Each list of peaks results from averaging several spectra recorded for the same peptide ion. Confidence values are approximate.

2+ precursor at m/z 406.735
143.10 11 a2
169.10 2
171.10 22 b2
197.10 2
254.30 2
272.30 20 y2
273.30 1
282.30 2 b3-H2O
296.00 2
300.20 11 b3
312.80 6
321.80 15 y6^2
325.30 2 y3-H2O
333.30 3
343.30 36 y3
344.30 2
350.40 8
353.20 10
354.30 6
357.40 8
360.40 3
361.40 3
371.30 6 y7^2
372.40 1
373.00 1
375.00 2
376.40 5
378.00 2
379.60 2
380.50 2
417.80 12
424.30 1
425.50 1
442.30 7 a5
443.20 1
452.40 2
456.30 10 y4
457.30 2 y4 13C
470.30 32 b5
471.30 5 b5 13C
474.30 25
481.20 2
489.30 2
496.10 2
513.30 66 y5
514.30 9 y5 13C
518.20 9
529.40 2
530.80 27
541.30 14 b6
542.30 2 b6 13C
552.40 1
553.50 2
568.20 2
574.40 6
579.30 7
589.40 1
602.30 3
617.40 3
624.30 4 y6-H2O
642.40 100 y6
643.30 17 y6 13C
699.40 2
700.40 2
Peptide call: AVEGLAPR
Assignment confidence: very strong, 99%
Modified residues: none
Matched intensity: 67%
Backbone bonds with an ion: 6 of 7
Taxon: Escherichia coli
Order taken from the database: P7-R8

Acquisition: Derived from Escherichia coli. These are CID spectra. Fragment m/z values are accurate only to about 0.5.